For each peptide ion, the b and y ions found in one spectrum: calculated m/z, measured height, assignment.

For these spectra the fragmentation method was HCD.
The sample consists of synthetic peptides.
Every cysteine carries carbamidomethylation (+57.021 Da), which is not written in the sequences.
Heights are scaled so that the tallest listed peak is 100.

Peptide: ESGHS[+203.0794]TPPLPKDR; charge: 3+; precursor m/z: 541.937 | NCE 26
175.12 / 25 y1+; 258.15 / 11 y4++; 411.16 / 27 b4+; 411.75 / 26 y7++; 515.29 / 100 y4+
607.32 / 9 y9++; 725.43 / 11 y6+; 822.48 / 84 y7+; 923.53 / 7 y8+

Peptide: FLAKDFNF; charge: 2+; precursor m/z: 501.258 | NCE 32
166.09 / 50 y1+; 261.16 / 39 b2+; 280.13 / 13 y2+; 332.20 / 6 b3+; 427.20 / 4 y3+
460.29 / 5 b4+; 542.22 / 4 y4+; 575.32 / 23 b5+; 670.32 / 15 y5+; 722.39 / 17 b6+
741.36 / 100 y6+; 836.43 / 12 b7+; 854.44 / 21 y7+

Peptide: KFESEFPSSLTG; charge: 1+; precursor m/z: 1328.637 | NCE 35
177.09 / 5 y2+; 276.17 / 17 b2+; 290.17 / 2 y3+; 405.21 / 21 b3+; 492.25 / 13 b4+
561.29 / 58 y6+; 621.29 / 36 b5+; 708.36 / 33 y7+; 768.36 / 100 b6+; 865.41 / 8 b7+
924.43 / 3 y9+; 952.44 / 9 b8+; 1039.47 / 11 b9+; 1152.56 / 14 b10+; 1253.60 / 5 b11+

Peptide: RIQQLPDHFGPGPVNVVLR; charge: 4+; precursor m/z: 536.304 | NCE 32
175.12 / 6 y1+; 288.20 / 8 y2+; 387.27 / 23 y3+; 398.25 / 2 b3+; 398.76 / 2 y7++
486.34 / 12 y4+; 494.77 / 7 b8++; 526.31 / 8 b4+; 568.30 / 8 b9++; 596.81 / 19 b10++
600.38 / 46 y5+; 639.39 / 5 b5+; 645.34 / 2 b11++; 673.85 / 100 b12++; 699.45 / 5 y6+
752.41 / 2 y14++; 771.91 / 7 b14++; 828.93 / 9 b15++; 851.47 / 4 b7+; 988.53 / 4 b8+
1135.60 / 2 b9+

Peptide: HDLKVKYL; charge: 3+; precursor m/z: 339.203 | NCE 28
132.10 / 18 y1+; 253.09 / 100 b2+; 295.17 / 11 y2+; 325.72 / 9 y5++; 361.22 / 15 b6++
366.18 / 14 b3+; 423.26 / 13 y3+; 442.75 / 8 b7++; 494.27 / 8 b4+; 522.33 / 9 y4+
593.34 / 6 b5+; 650.42 / 4 y5+

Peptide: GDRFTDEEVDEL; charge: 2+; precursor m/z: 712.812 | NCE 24
132.10 / 17 y1+; 261.14 / 21 y2+; 329.16 / 5 b3+; 376.17 / 31 y3+; 411.17 / 1 b7++
475.24 / 9 y4+; 475.70 / 25 b8++; 525.23 / 23 b9++; 577.27 / 11 b5+; 582.74 / 70 b10++
604.28 / 4 y5+; 647.27 / 43 b11++; 692.30 / 16 b6+; 733.33 / 1 y6+; 821.34 / 22 b7+
950.39 / 72 b8+; 1049.45 / 100 b9+; 1164.48 / 70 b10+; 1293.52 / 26 b11+

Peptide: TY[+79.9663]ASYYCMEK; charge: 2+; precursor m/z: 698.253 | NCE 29
147.11 / 8 y1+; 276.16 / 6 y2+; 345.08 / 86 b2+; 407.20 / 10 y3+; 416.12 / 30 b3+
503.15 / 10 b4+; 567.23 / 21 y4+; 730.29 / 32 y5+; 829.28 / 1 b6+; 893.35 / 28 y6+
980.39 / 56 y7+; 1051.42 / 100 y8+; 1294.45 / 17 y9+

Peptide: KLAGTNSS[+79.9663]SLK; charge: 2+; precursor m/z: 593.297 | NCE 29
147.11 / 58 y1+; 242.19 / 50 b2+; 260.20 / 12 y2+; 313.22 / 20 b3+; 347.23 / 20 y3+
370.24 / 5 b4+; 471.29 / 3 b5+; 514.23 / 8 y4+; 672.37 / 5 b7+; 873.37 / 35 y8+
926.40 / 15 b9+; 944.41 / 100 y9+; 1039.48 / 18 b10+; 1057.49 / 38 y10+

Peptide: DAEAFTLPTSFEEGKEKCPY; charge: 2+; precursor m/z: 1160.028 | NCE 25
187.07 / 6 b2+; 279.13 / 36 y2+; 316.11 / 21 b3+; 387.15 / 47 b4+; 439.16 / 47 y3+
534.22 / 27 b5+; 567.26 / 12 y4+; 635.27 / 58 b6+; 696.30 / 12 y5+; 748.35 / 43 b7+
786.36 / 28 y13++; 842.90 / 16 y14++; 881.42 / 22 y7+; 893.42 / 32 y15++; 966.96 / 29 y16++
1002.47 / 28 y17++; 1010.46 / 12 y8+; 1020.96 / 100 b18++; 1067.00 / 9 y18++; 1069.49 / 10 b19++
1102.51 / 17 y19++; 1139.50 / 11 y9+; 1286.57 / 8 y10+; 1571.70 / 32 y13+

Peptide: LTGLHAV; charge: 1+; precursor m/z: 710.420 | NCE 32
189.12 / 2 y2+; 215.14 / 5 b2+; 272.16 / 10 b3+; 326.18 / 100 y3+; 385.24 / 5 b4+
439.27 / 5 y4+; 496.29 / 14 y5+; 522.30 / 68 b5+; 593.34 / 56 b6+; 597.34 / 11 y6+

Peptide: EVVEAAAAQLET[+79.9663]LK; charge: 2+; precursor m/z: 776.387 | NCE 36
147.11 / 25 y1+; 229.12 / 100 b2+; 260.20 / 8 y2+; 328.19 / 12 b3+; 683.34 / 10 y5+
882.43 / 20 y7+; 953.47 / 17 y8+; 1024.51 / 7 y9+

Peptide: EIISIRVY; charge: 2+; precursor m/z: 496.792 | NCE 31
182.08 / 4 y1+; 243.13 / 19 b2+; 281.15 / 2 y2+; 375.73 / 4 y6++; 437.25 / 18 y3+
550.33 / 19 y4+; 637.37 / 100 y5+; 750.45 / 63 y6+